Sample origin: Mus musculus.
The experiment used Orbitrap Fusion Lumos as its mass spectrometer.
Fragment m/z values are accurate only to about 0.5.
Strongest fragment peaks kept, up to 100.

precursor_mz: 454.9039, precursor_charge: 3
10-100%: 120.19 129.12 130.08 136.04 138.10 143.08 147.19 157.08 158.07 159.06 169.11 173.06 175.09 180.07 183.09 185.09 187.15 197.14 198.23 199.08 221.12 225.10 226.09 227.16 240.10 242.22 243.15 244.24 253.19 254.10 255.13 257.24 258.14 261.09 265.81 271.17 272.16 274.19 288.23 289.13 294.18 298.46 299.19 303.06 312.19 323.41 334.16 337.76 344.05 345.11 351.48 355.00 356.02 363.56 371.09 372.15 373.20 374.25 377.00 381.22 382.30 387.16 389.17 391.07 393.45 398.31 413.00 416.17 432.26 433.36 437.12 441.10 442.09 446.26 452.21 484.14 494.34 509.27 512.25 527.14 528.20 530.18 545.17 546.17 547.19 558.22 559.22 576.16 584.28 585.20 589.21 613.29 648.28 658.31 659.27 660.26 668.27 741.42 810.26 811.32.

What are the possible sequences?
RSQWM(+15.99)LEQLR [0.99]

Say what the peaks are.
129.12 [a1]; 157.08 [y1-H2O]; 158.07 [y1-NH3]; 159.06 [immonium W]; 175.09 [y1]; 288.23 [y2]; 372.15 [b3]; 373.20 [b3+i]; 416.17 [y3]; 545.17 [y4]; 546.17 [y4+i]; 558.22 [b4]; 559.22 [b4+i]; 658.31 [y5]